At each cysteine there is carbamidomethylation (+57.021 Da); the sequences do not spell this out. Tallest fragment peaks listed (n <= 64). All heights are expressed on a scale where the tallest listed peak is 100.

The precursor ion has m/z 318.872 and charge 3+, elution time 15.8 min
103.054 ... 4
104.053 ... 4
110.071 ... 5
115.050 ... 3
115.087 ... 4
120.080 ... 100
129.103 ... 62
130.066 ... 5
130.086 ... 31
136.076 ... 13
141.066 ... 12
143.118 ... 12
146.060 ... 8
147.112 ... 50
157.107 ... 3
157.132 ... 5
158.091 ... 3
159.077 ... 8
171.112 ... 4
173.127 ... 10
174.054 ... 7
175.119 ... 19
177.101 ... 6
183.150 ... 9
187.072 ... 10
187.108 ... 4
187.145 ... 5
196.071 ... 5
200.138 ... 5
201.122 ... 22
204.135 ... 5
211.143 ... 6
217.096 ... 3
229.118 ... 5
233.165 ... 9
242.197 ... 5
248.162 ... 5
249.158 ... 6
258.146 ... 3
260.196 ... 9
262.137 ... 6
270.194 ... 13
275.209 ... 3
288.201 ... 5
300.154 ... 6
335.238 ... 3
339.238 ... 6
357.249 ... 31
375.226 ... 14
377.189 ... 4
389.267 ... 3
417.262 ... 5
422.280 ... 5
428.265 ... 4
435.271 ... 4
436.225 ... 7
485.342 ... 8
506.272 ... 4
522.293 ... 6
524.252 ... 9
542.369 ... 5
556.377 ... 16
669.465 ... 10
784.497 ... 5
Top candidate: VADLAKPLK - 99%
PTMs: none
Molecular formula: C44H79N11O12
Monoisotopic mass: 953.5910 Da
Share of listed intensity explained: 38%
Bond coverage: 8 of 8
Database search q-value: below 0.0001
Measured neutral mass: 953.594 Da
Residues the ladder does not order: none
Annotation:
103.054 ... 4 "?"
104.053 ... 4 "?"
110.071 ... 5 "?"
115.050 ... 3 "?"
115.087 ... 4 "?"
120.080 ... 100 "?"
129.103 ... 62 "y1-H2O"
130.066 ... 5 "?"
130.086 ... 31 "y1-NH3"
136.076 ... 13 "?"
141.066 ... 12 "?"
143.118 ... 12 "a2"
146.060 ... 8 "?"
147.112 ... 50 "y1"
157.107 ... 3 "?"
157.132 ... 5 "?"
158.091 ... 3 "?"
159.077 ... 8 "?"
171.112 ... 4 "b2"
173.127 ... 10 "?"
174.054 ... 7 "?"
175.119 ... 19 "?"
177.101 ... 6 "?"
183.150 ... 9 "?"
187.072 ... 10 "?"
187.108 ... 4 "?"
187.145 ... 5 "?"
196.071 ... 5 "?"
200.138 ... 5 "?"
201.122 ... 22 "?"
204.135 ... 5 "?"
211.143 ... 6 "?"
217.096 ... 3 "?"
229.118 ... 5 "?"
233.165 ... 9 "?"
242.197 ... 5 "?"
248.162 ... 5 "?"
249.158 ... 6 "?"
258.146 ... 3 "a3"
260.196 ... 9 "y2"
262.137 ... 6 "?"
270.194 ... 13 "?"
275.209 ... 3 "?"
288.201 ... 5 "?"
300.154 ... 6 "internal ADL"
335.238 ... 3 "y6++"
339.238 ... 6 "y3-H2O"
357.249 ... 31 "y3"
375.226 ... 14 "?"
377.189 ... 4 "?"
389.267 ... 3 "?"
417.262 ... 5 "?"
422.280 ... 5 "?"
428.265 ... 4 "y8++"
435.271 ... 4 "?"
436.225 ... 7 "?"
485.342 ... 8 "y4"
506.272 ... 4 "?"
522.293 ... 6 "?"
524.252 ... 9 "?"
542.369 ... 5 "?"
556.377 ... 16 "y5"
669.465 ... 10 "y6"
784.497 ... 5 "y7"

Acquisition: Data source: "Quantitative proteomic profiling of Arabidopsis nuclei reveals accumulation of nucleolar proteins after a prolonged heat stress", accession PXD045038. Sample: Arabidopsis thaliana. Conditions of this sample: strain: Col-0; material: seedling nuclei; time: 15-day-old seedlings; medium: MS medium with 1% sucrose; extract: nuclear protein extract. Protease used: trypsin. What were the spectra measured on? Q Exactive Plus.